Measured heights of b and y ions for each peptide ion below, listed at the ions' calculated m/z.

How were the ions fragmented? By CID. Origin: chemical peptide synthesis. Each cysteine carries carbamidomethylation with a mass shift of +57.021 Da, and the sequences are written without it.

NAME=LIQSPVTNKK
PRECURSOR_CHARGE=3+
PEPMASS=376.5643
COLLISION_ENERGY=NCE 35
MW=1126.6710
mz	Abundance	ion
227.175	0.27	b2
343.713	0.04	y6^2
355.234	0.03	b3
387.229	0.14	y7^2
442.266	0.96	b4
451.259	1.00	y8^2
490.298	0.07	y4
491.290	0.02	b9^2
507.801	0.26	y9^2
539.319	0.02	b5
686.420	0.03	y6

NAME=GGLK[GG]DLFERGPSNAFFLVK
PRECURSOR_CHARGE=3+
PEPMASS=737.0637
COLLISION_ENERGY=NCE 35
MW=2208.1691
mz	Abundance	ion
246.181	0.03	y2
359.265	0.06	y3
470.272	0.26	b4
506.334	0.09	y4
511.787	0.09	y9^2
540.298	0.03	y10^2
565.801	0.09	b9^2
585.299	0.17	b5
594.312	0.09	b10^2
618.348	0.49	y11^2
642.838	0.11	b11^2
653.402	0.09	y5
682.870	0.29	y12^2
686.354	0.06	b12^2
724.439	0.06	y6
756.404	0.51	y13^2
778.894	0.06	b14^2
812.946	0.51	y14^2
838.482	0.09	y7
845.452	0.11	b7
852.429	0.11	b15^2
870.459	1.00	y15^2
925.514	0.17	y8
974.494	0.20	b8
982.505	0.29	b17^2
991.528	0.86	y16^2
1022.567	0.11	y9
1032.039	0.26	b18^2
1048.070	0.06	y17^2
1079.588	0.11	y10
1187.617	0.06	b10

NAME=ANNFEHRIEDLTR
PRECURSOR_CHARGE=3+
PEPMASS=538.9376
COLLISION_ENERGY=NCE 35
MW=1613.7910
mz	Abundance	ion
175.119	0.03	y1
186.087	0.07	b2
300.130	0.04	b3
317.164	0.02	y5^2
389.251	0.16	y3
435.204	0.12	b7^2
447.199	0.04	b4
451.756	0.24	y7^2
491.746	0.11	b8^2
504.278	0.19	y4
520.286	0.72	y8^2
556.268	0.07	b9^2
576.241	0.09	b5
584.807	0.40	y9^2
613.781	0.18	b10^2
633.320	0.08	y5
658.341	0.60	y10^2
670.323	0.03	b11^2
713.300	0.06	b6
715.363	1.00	y11^2
720.847	0.04	b12^2
746.404	0.08	y6
772.384	0.07	y12^2

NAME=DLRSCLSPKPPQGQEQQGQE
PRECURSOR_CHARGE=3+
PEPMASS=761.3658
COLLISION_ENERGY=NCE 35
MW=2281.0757
mz	Abundance	ion
229.118	0.01	b2
276.119	0.03	y2
316.645	0.06	b5^2
333.140	0.06	y3
373.187	0.01	b6^2
385.219	0.05	b3
416.703	0.06	b7^2
461.199	0.08	y4
465.229	0.04	b8^2
529.277	0.27	b9^2
577.803	0.07	b10^2
589.258	0.10	y5
626.329	0.04	b11^2
632.282	0.05	b5
677.323	0.07	y12^2
690.359	0.47	b12^2
718.300	0.24	y6
718.869	0.13	b13^2
725.850	0.58	y13^2
745.366	0.30	b6
769.366	0.06	y14^2
782.899	0.11	b14^2
825.908	0.02	y15^2
832.398	0.69	b7
846.359	0.05	y7
847.420	0.38	b15^2
903.380	0.18	y8
905.923	0.02	y16^2
911.449	0.67	b16^2
929.451	0.02	b8
949.439	0.08	y17^2
975.479	1.00	b17^2
1003.989	0.20	b18^2
1027.490	0.06	y18^2
1031.439	0.02	y9
1057.546	0.03	b9
1068.019	0.61	b19^2
1084.032	0.01	y19^2
1225.544	0.28	y11

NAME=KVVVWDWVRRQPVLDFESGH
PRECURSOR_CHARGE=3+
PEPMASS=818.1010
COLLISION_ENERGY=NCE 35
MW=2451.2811
mz	Abundance	ion
300.130	0.05	y3
327.239	0.01	b3
426.307	0.01	b4
500.740	0.01	y9^2
576.241	0.22	y5
612.387	0.02	b5
642.820	0.01	y11^2
662.885	0.05	b10^2
691.268	0.04	y6
720.871	0.02	y12^2
726.915	0.04	b11^2
727.414	0.21	b6
770.405	0.01	y13^2
775.441	0.15	b12^2
804.352	0.04	y7
863.445	0.42	y14^2
881.517	0.04	b14^2
903.421	0.02	y8
913.493	0.02	b7
920.958	0.05	y15^2
939.031	0.73	b15^2
1000.473	0.04	y9
1012.561	0.07	b8
1013.998	0.10	y16^2
1063.532	0.24	y17^2
1077.086	0.52	b17^2
1113.066	0.56	y18^2
1120.602	0.13	b18^2
1149.113	1.00	b19^2
1162.600	0.26	y19^2
1168.663	0.01	b9

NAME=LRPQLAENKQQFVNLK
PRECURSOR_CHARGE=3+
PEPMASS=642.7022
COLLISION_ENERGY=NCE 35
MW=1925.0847
mz	Abundance	ion
260.197	0.09	y2
270.192	0.27	b2
304.698	0.04	b5^2
310.692	0.02	y5^2
340.216	0.08	b6^2
367.245	0.01	b3
374.240	0.29	y3
404.737	0.04	b7^2
438.751	0.10	y7^2
461.759	0.05	b8^2
473.308	0.22	y4
495.304	0.15	b4
502.798	0.25	y8^2
525.806	0.11	b9^2
559.819	0.50	y9^2
589.836	0.55	b10^2
608.388	0.36	b5
620.377	0.51	y5
624.341	0.17	y10^2
653.865	0.13	b11^2
659.859	0.05	y11^2
679.425	0.35	b6
716.401	0.03	y12^2
727.399	0.28	b12^2
748.435	0.68	y6
776.933	0.34	b13^2
780.431	0.06	y13^2
808.468	1.00	b7
828.957	0.83	y14^2
833.955	0.47	b14^2
876.494	0.90	y7
890.497	0.47	b15^2
907.008	0.03	y15^2
922.510	0.45	b8
1004.589	0.08	y8
1050.605	0.44	b9
1118.632	0.06	y9
1178.664	0.02	b10
1247.674	0.03	y10

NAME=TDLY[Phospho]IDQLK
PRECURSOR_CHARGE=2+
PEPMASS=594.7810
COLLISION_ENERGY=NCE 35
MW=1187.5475
mz	Abundance	ion
217.082	0.10	b2
260.197	0.07	y2
330.166	0.09	b3
388.255	0.06	y3
430.202	0.11	y6^2
486.744	1.00	y7^2
503.282	0.21	y4
544.257	0.11	y8^2
573.196	0.36	b4
616.366	0.45	y5
686.280	0.08	b5
801.307	0.05	b6
859.396	0.57	y6
929.365	0.04	b7
972.480	0.35	y7
1042.449	0.08	b8
1087.507	0.02	y8

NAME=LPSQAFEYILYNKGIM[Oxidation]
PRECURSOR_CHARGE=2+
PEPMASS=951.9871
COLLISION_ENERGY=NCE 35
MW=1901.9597
mz	Abundance	ion
336.159	0.04	y3
426.235	0.06	b4
464.254	0.16	y4
497.272	0.10	b5
578.297	0.42	y5
644.340	0.09	b6
703.855	0.01	y11^2
739.373	0.03	y12^2
741.360	0.86	y6
773.383	0.22	b7
784.411	0.04	b13^2
803.403	0.14	y13^2
812.922	0.28	b14^2
846.919	0.05	y14^2
854.444	1.00	y7
869.464	0.41	b15^2
895.445	0.31	y15^2
936.446	0.28	b8
967.528	0.32	y8
1049.530	0.64	b9
1130.591	0.49	y9
1162.614	0.39	b10
1259.634	0.31	y10
1325.678	0.21	b11
1406.702	0.32	y11
1439.721	0.09	b12
1477.740	0.13	y12
1567.816	0.09	b13
1605.798	0.02	y13
1624.837	0.05	b14
1692.830	0.06	y14
1737.921	0.12	b15

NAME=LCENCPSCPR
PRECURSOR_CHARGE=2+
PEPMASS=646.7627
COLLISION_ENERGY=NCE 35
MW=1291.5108
mz	Abundance	ion
272.172	0.25	y2
274.122	0.16	b2
403.165	0.08	b3
432.202	0.13	y3
517.208	0.12	b4
519.234	0.04	y4
590.221	0.21	y9^2
616.287	1.00	y5
677.238	0.27	b5
774.291	0.01	b6
776.318	0.22	y6
861.323	0.04	b7
890.361	0.28	y7
1019.403	0.48	y8
1021.354	0.17	b8

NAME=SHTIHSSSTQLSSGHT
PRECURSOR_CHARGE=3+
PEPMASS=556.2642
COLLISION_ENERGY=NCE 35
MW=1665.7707
mz	Abundance	ion
225.098	0.16	b2
257.124	0.02	y2
288.648	0.09	b5^2
314.146	0.04	y3
326.146	0.04	b3
332.164	0.05	b6^2
365.180	0.04	y7^2
375.680	0.14	b7^2
401.178	0.18	y4
415.704	0.05	y8^2
419.196	0.09	b8^2
439.230	0.05	b4
459.220	0.02	y9^2
469.720	0.28	b9^2
488.210	0.72	y5
502.736	0.04	y10^2
533.749	1.00	b10^2
546.252	0.11	y11^2
576.289	0.18	b5
590.291	0.44	b11^2
601.294	0.56	y6
614.781	0.11	y12^2
633.807	0.19	b12^2
663.321	0.04	b6
671.323	0.07	y13^2
677.323	0.04	b13^2
705.834	0.07	b14^2
721.847	0.30	y14^2
729.353	0.12	y7
750.353	0.04	b7
774.363	0.07	b15^2
830.400	0.07	y8
837.385	0.05	b8
917.432	0.09	y9
938.433	0.04	b9
1004.464	0.04	y10
1066.491	0.02	b10
1091.496	0.04	y11

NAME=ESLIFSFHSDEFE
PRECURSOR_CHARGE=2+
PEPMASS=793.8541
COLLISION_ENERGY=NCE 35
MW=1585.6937
mz	Abundance	ion
295.129	0.21	y2
330.166	0.12	b3
424.171	0.03	y3
443.250	0.11	b4
481.243	0.02	b8^2
539.198	0.02	y4
572.733	0.22	y9^2
582.272	0.07	b10^2
590.318	0.12	b5
626.230	0.03	y5
629.275	0.10	y10^2
646.793	0.12	b11^2
677.350	0.19	b6
685.817	0.13	y11^2
720.328	0.61	b12^2
729.333	0.09	y12^2
763.289	0.32	y6
824.419	0.02	b7
910.358	0.18	y7
961.478	0.09	b8
997.390	0.71	y8
1048.510	0.03	b9
1144.458	1.00	y9
1163.537	0.09	b10
1257.542	0.17	y10
1292.579	0.48	b11
1370.626	0.01	y11
1439.648	0.17	b12

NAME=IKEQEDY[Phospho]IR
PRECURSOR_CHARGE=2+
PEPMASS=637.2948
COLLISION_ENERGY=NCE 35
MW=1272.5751
mz	Abundance	ion
242.186	0.20	b2
288.203	0.06	y2
371.229	0.20	b3
372.182	0.01	b6^2
499.287	0.03	b4
516.705	0.01	y7^2
531.233	0.45	y3
580.753	1.00	y8^2
628.330	0.59	b5
646.260	0.30	y4
743.357	0.31	b6
775.302	0.13	y5
903.361	0.03	y6
986.387	0.05	b7
1032.403	0.57	y7
1099.471	0.12	b8

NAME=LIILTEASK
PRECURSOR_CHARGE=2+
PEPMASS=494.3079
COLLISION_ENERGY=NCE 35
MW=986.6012
mz	Abundance	ion
227.175	0.35	b2
234.145	0.01	y2
340.259	0.13	b3
381.224	0.08	y7^2
434.225	0.04	y4
437.766	0.02	y8^2
453.344	0.07	b4
535.272	0.17	y5
554.391	0.02	b5
648.356	0.24	y6
683.434	0.01	b6
761.440	1.00	y7
874.524	0.01	y8

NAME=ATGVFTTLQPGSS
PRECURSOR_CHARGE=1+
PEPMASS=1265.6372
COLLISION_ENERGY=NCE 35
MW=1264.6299
mz	Abundance	ion
475.215	0.05	y5
678.346	0.04	b7
790.394	0.04	y8
791.430	0.22	b8
919.488	1.00	b9
937.463	0.02	y9
1016.541	0.02	b10
1036.531	0.01	y10
1073.563	0.04	b11
1093.552	0.08	y11
1160.595	0.19	b12